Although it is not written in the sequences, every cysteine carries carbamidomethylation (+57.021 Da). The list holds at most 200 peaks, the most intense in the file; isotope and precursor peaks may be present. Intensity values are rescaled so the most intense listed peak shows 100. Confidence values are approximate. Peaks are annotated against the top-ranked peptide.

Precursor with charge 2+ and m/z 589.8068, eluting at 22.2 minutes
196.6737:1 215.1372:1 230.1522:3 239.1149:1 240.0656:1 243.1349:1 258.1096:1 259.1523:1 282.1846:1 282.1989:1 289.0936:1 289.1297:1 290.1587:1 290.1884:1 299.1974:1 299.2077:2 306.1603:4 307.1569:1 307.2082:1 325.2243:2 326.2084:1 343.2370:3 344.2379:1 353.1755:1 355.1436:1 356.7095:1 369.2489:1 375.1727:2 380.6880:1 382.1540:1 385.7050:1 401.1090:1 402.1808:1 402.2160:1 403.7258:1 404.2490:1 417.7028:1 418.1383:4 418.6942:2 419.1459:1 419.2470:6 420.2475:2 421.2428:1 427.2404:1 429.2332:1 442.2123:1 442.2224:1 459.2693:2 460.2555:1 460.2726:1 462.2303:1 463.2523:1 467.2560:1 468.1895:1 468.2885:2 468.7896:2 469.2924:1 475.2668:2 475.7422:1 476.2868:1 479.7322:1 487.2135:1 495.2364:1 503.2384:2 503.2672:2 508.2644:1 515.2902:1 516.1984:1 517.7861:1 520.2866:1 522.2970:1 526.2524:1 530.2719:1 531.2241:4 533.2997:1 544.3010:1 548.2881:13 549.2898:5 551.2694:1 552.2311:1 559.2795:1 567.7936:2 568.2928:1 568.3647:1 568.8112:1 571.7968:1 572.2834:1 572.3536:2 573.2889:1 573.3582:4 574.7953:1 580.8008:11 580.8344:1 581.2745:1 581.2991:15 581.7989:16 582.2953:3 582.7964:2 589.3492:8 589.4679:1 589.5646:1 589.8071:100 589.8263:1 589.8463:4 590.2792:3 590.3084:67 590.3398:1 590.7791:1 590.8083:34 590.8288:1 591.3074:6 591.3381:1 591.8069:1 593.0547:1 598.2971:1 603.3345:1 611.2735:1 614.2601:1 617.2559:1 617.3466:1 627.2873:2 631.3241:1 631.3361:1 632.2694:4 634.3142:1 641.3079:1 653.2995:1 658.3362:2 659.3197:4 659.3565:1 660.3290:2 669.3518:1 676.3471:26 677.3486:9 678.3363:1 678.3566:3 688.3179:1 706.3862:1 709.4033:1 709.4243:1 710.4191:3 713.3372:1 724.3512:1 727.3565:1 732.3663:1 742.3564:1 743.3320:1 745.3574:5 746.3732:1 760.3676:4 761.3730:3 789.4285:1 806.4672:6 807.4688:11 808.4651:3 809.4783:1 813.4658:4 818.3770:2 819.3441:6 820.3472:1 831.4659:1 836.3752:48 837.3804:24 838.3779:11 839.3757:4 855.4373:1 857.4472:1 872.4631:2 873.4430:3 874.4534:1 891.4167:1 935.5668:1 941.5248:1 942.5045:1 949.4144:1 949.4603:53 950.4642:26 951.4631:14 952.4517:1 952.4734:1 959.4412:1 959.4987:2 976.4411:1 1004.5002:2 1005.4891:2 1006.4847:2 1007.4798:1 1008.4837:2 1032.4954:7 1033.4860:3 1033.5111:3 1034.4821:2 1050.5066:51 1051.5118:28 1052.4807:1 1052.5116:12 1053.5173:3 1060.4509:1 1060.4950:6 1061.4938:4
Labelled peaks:
y2 306.1603
y3 419.2470
y4 548.2881
y5 676.3471
y6 836.3752
y6^2 418.6942
y7 949.4603
y8 1050.5066
b2 230.1522
b3 343.2370
b4 503.2672
b5 631.3241
b6 760.3676
b6^2 380.6880
b7 873.4430
b8 1004.5002
y2-NH3 289.1297
y3-NH3 402.2160
y4-H2O 530.2719
y5-H2O 658.3362
y5-NH3 659.3197
y6-H2O 818.3770
y6-NH3 819.3441
y8-H2O 1032.4954
y8-NH3 1033.4860
b3-H2O 325.2243
b3-NH3 326.2084
b4-H2O^2 243.1349
b5-H2O^2 307.1569
b6-H2O 742.3564
b6-NH3 743.3320
b7-H2O 855.4373
a5 603.3345
precursor-H2O^2 580.8008
precursor-NH3^2 581.2991
precursor^2 589.8071
internal-QE 258.1096
internal-TLC 375.1727
internal-LCQ 402.1808
internal-CQE 418.1383
internal-LCQE 531.2241
b3 isotope 344.2379
internal-CQE isotope 419.1459
y3 isotope 420.2475
y4 isotope 549.2898
precursor-NH3^2 isotope 581.7989
precursor-NH3^2 2nd isotope 582.2953
precursor-NH3^2 3rd isotope 582.7964
y5-NH3 isotope 660.3290
y5 isotope 677.3486
y5 2nd isotope 678.3566
b6 isotope 761.3730
y6-NH3 isotope 820.3472
y6 isotope 837.3804
y6 2nd isotope 838.3779
y6 3rd isotope 839.3757
b7 isotope 874.4534
y7 isotope 950.4642
y7 2nd isotope 951.4631
y7 3rd isotope 952.4734
y8-NH3 isotope 1034.4821
y8 isotope 1051.5118
y8 2nd isotope 1052.5116
y8 3rd isotope 1053.5173
Suggested sequence: KTLCQEIMR
Confidence in the match: 99%
Other possibilities: none found
Modified residues: only the fixed ones | Calculated mass: 1177.5947 Da | Mass error: +3.6 ppm | Explained intensity: 65% | Bonds covered: 8 of 8 | Measured neutral mass: 1177.599 Da | Residues the ladder does not order: none

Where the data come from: The sample comes from Adineta vaga. Conditions of this sample: material: whole animal soluble protein extract. Proteins were subjected to digestion with trypsin. For these measurements the instrument was timsTOF Pro.